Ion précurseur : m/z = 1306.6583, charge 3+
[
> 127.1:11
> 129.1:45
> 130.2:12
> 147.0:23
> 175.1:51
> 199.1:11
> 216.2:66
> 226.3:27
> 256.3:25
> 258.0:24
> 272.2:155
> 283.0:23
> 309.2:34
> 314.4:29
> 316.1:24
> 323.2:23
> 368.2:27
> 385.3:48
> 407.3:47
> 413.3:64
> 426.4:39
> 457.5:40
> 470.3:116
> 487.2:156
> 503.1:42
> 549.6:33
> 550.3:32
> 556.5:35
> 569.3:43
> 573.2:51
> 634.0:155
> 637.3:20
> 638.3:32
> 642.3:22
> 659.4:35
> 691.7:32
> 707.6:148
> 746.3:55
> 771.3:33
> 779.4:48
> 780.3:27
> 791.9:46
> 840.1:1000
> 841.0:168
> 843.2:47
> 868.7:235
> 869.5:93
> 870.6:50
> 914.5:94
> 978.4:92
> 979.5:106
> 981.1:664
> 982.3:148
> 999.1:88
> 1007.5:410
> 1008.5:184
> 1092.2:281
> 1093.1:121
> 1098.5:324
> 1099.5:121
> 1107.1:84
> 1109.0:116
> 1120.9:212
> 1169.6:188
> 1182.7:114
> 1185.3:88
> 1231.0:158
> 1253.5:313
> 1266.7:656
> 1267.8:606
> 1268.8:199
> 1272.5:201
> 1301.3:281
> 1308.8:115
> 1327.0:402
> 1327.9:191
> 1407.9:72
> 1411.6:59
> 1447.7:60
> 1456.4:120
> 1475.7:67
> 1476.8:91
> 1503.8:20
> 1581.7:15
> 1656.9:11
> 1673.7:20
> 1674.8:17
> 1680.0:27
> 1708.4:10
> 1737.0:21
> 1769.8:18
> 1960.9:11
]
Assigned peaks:
y1 175.1
y4 487.2
y6 659.4
y7 746.3
y9 914.5
y11 1098.5
y12 1169.6
y13 1266.7
y13(2+) 634.0
y14(2+) 707.6
y16 1581.7
y17(2+) 840.1
y18(2+) 868.7
y30(2+) 1407.9
y31(2+) 1456.4
y38(3+) 1231.0
b3 316.1
b5 573.2
b9 1007.5
b20(2+) 999.1
b22(2+) 1092.2
b23(2+) 1120.9
b26(2+) 1253.5
b27(2+) 1327.0
y4-17 470.3
a9 979.5
b9 M+1 1008.5
y11 M+1 1099.5
y13 M+1 1267.8
Leading candidate: VESKEPSLHPPPSPGTPSATSVGPPAFPAPSPASATPSQR [highly likely, 90%]
PTMs: none; Molecular formula: C173H269N47O57; Monoisotopic mass: 3916.9595 Da; Share of listed intensity explained: 59%; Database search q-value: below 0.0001; Protein's organism: Mus musculus; Stretches of unproven order: V1-E2, K4-E5, P6-H9, P11-T20, S21-V22, P25-A26, P30-S31, P32-A33, A35-T36, P37-Q39

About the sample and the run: The sample was prepared from Mus musculus. Sample details: strain: TX1072 female embryonic stem cell line or derived clone; material: embryonic stem cell nuclear extract; extract: anti-FLAG immunoprecipitation, on-bead digest. The protease used was trypsin. How were the spectra acquired? On Orbitrap Fusion, using HCD. Expect fragment mass errors of up to 0.5 m/z.